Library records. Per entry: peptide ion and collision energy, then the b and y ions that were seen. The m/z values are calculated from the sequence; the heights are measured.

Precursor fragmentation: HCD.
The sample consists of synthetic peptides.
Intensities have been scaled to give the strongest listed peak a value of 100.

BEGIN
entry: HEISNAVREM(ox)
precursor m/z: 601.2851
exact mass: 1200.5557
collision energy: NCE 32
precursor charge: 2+
Peak	ProductMz	height	assignment
1	166.053	2.1	y1
2	267.109	100.0	b2
3	295.096	1.3	y2
4	380.193	18.0	b3
5	451.197	5.6	y3
6	454.241	3.6	b8(2+)
7	467.225	2.9	b4
8	468.234	0.4	y8(2+)
9	518.762	4.4	b9(2+)
10	550.265	5.2	y4
11	581.268	2.0	b5
12	621.302	5.5	y5
13	652.305	5.4	b6
14	735.345	8.1	y6
15	751.373	2.9	b7
16	822.377	36.9	y7
17	935.461	59.9	y8
18	1036.517	0.6	b9
19	1064.504	26.5	y9
END

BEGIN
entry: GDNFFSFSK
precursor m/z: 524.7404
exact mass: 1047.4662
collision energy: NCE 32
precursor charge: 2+
Peak	ProductMz	height	assignment
1	147.113	32.8	y1
2	173.056	24.9	b2
3	234.145	40.6	y2
4	287.099	22.5	b3
5	381.213	29.3	y3
6	434.167	5.5	b4
7	468.245	91.0	y4
8	615.314	100.0	y5
9	762.382	37.7	y6
10	876.425	21.8	y7
END

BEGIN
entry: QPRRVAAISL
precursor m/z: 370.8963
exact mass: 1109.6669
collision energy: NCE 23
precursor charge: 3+
Peak	ProductMz	height	assignment
1	132.102	25.2	y1
2	219.134	15.6	y2
3	226.119	0.7	b2
4	390.235	15.6	b7(2+)
5	446.777	50.9	b8(2+)
6	490.293	100.0	b9(2+)
7	538.321	0.6	b4
END

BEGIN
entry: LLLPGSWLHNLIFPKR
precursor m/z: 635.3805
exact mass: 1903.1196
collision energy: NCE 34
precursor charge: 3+
Peak	ProductMz	height	assignment
1	175.119	17.4	y1
2	227.175	85.4	b2
3	340.259	6.4	b3
4	400.267	16.4	y3
5	512.806	4.6	y8(2+)
6	547.335	20.0	y4
7	660.419	10.6	y5
8	662.388	3.7	y10(2+)
9	705.904	7.0	y11(2+)
10	734.415	14.7	y12(2+)
11	773.503	8.3	y6
12	782.941	100.0	y13(2+)
13	839.483	16.1	y14(2+)
14	887.546	15.3	y7
15	1024.605	25.8	y8
16	1323.768	3.5	y10
END

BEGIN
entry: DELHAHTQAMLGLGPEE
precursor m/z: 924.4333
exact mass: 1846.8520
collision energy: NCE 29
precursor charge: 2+
Peak	ProductMz	height	assignment
1	148.060	18.3	y1
2	245.077	9.9	b2
3	358.161	7.3	b3
4	374.156	100.0	y3
5	431.177	87.4	y4
6	502.233	32.4	b9(2+)
7	544.261	21.5	y5
8	566.257	11.1	b5
9	567.753	14.4	b10(2+)
10	601.283	23.2	y6
11	652.806	36.1	b12(2+)
12	703.316	11.0	b6
13	714.367	15.5	y7
14	737.859	8.7	b14(2+)
15	804.363	20.5	b7
16	916.444	14.0	y9
17	1003.459	28.4	b9
18	1134.500	33.3	b10
19	1247.584	26.6	b11
20	1304.605	22.3	b12
21	1417.689	25.2	b13
END

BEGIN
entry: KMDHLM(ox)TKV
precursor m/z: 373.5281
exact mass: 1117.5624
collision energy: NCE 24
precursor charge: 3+
Peak	ProductMz	height	assignment
1	118.086	19.4	y1
2	246.181	7.6	y2
3	256.618	5.8	b4(2+)
4	304.178	21.0	y5(2+)
5	313.160	2.4	b5(2+)
6	347.229	7.6	y3
7	372.707	12.4	y6(2+)
8	375.170	3.6	b3
9	386.678	2.7	b6(2+)
10	437.202	11.7	b7(2+)
11	494.264	20.7	y4
12	495.741	100.0	y8(2+)
13	501.249	11.7	b8(2+)
14	512.229	22.7	b4
15	607.348	10.7	y5
16	625.313	3.4	b5
17	744.407	2.0	y6
18	772.348	2.8	b6
19	859.434	2.2	y7
20	873.396	5.1	b7
END

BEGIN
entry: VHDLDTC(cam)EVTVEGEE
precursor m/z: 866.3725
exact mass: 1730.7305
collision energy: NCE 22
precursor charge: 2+
Peak	ProductMz	height	assignment
1	148.060	34.8	y1
2	277.103	13.5	y2
3	334.124	22.4	y3
4	463.167	64.2	y4
5	562.235	14.7	y5
6	585.758	18.9	b10(2+)
7	635.293	12.7	b11(2+)
8	663.283	43.5	y6
9	699.814	28.9	b12(2+)
10	728.325	33.8	b13(2+)
11	792.846	29.3	b14(2+)
12	841.351	7.7	b7
13	970.393	15.2	b8
14	1069.462	100.0	b9
15	1170.510	38.9	b10
16	1269.578	59.6	b11
17	1398.621	49.8	b12
18	1455.642	18.2	b13
END

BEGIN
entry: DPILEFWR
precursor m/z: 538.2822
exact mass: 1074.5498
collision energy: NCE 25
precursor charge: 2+
Peak	ProductMz	height	assignment
1	175.119	5.1	y1
2	213.087	26.0	b2
3	326.171	50.9	b3
4	361.198	6.5	y2
5	375.700	0.6	y5(2+)
6	432.242	5.3	y6(2+)
7	439.255	17.5	b4
8	480.769	24.6	y7(2+)
9	508.267	23.4	y3
10	568.298	8.8	b5
11	637.309	73.0	y4
12	715.366	2.3	b6
13	750.393	100.0	y5
14	863.477	27.3	y6
15	901.445	0.8	b7
16	960.530	0.4	y7
END

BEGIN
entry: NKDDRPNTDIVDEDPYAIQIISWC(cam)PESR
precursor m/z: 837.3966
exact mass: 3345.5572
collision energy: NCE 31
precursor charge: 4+
Peak	ProductMz	height	assignment
1	175.119	18.3	y1
2	244.627	2.6	y4(2+)
3	262.151	17.1	y2
4	358.172	2.5	b3
5	471.225	4.8	b8(2+)
6	488.246	40.3	y4
7	528.739	9.5	b9(2+)
8	575.596	27.0	b15(3+)
9	585.281	15.7	b10(2+)
10	629.300	3.9	b5
11	629.950	3.0	b16(3+)
12	634.815	13.5	b11(2+)
13	648.277	44.4	y5
14	692.329	13.3	b12(2+)
15	756.850	15.7	b13(2+)
16	814.363	100.0	b14(2+)
17	834.356	49.8	y6
18	838.410	15.6	b22(3+)
19	862.890	19.3	b15(2+)
20	921.388	92.4	y7
21	944.421	28.9	b16(2+)
22	979.940	63.8	b17(2+)
23	1034.472	79.2	y8
24	1035.480	38.9	y26(3+)
25	1036.482	31.2	b18(2+)
26	1100.511	20.7	b19(2+)
27	1147.556	26.9	y9
28	1268.623	3.8	b11
29	1275.615	16.7	y10
30	1388.699	2.9	y11
31	1627.719	3.8	b14
END

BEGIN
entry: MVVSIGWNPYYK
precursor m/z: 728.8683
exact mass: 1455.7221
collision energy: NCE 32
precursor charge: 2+
Peak	ProductMz	height	assignment
1	147.113	8.1	y1
2	231.116	100.0	b2
3	310.176	18.8	y2
4	330.185	15.7	b3
5	417.217	10.5	b4
6	435.711	0.6	y6(2+)
7	473.239	4.5	y3
8	520.764	1.8	y8(2+)
9	530.301	0.6	b5
10	570.292	82.3	y4
11	587.322	0.6	b6
12	684.335	20.6	y5
13	870.414	15.2	y6
14	887.444	0.5	b8
15	927.436	69.0	y7
16	1040.520	17.4	y8
17	1127.552	40.4	y9
18	1226.620	27.4	y10
19	1325.689	1.8	y11
END

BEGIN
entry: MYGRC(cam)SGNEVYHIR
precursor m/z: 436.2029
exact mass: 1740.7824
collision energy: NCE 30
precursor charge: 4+
Peak	ProductMz	height	assignment
1	175.119	15.7	y1
2	213.135	15.2	y3(2+)
3	288.203	18.5	y2
4	294.666	17.8	y4(2+)
5	295.111	2.3	b2
6	344.200	6.5	y5(2+)
7	408.722	1.0	y6(2+)
8	425.262	48.0	y3
9	463.684	2.5	b8(2+)
10	465.743	1.1	y7(2+)
11	483.233	12.8	y12(3+)
12	494.254	1.0	y8(2+)
13	508.234	0.3	b4
14	528.205	2.1	b9(2+)
15	537.588	19.0	y13(3+)
16	537.770	0.7	y9(2+)
17	588.325	100.0	y4
18	617.785	0.5	y10(2+)
19	687.394	20.4	y5
20	695.836	0.6	y11(2+)
21	724.347	6.5	y12(2+)
22	812.318	0.5	b7
23	816.436	6.1	y6
24	926.361	3.5	b8
25	930.479	1.4	y7
26	987.501	0.5	y8
27	1055.403	0.8	b9
END